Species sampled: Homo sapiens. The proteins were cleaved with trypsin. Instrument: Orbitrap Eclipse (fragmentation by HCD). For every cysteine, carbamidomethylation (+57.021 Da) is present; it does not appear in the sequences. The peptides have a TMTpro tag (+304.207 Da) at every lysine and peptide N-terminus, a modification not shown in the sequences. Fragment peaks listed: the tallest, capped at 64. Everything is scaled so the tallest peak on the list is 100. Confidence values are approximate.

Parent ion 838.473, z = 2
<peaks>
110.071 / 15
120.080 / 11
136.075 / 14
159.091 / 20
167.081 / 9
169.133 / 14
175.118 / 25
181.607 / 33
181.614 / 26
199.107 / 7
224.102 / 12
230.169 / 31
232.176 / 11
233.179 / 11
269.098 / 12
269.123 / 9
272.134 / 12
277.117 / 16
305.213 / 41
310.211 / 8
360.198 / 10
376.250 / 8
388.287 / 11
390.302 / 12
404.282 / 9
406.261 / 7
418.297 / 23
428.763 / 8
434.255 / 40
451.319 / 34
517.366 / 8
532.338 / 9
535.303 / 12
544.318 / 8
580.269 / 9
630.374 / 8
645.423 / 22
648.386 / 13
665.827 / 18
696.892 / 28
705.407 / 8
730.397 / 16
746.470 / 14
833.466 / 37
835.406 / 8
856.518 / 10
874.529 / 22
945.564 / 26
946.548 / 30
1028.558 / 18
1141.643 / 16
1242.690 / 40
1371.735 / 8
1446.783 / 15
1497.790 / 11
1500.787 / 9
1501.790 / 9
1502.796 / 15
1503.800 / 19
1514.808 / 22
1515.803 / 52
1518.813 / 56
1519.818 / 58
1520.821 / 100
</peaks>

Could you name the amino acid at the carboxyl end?
Arginine, symbol R.

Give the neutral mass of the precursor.
1674.931 Da, which is the difference m/z − 1.00728 multiplied by 2.

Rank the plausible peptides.
ETLGQIWALANR (0.99)

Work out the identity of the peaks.
W immonium: 159.091
y1: 175.118
y2-17: 272.134
whole tag: 305.213
y3: 360.198
a1: 406.261
b1: 434.255
b2: 535.303
y5: 544.318
b3-18: 630.374
b3: 648.386
b4: 705.407
y6: 730.397
b5: 833.466
b6: 946.548
y9: 1028.558
y10: 1141.643
y11: 1242.690

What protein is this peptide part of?
Synergin gamma (SYNRG, Q9UMZ2), residues 333 to 344.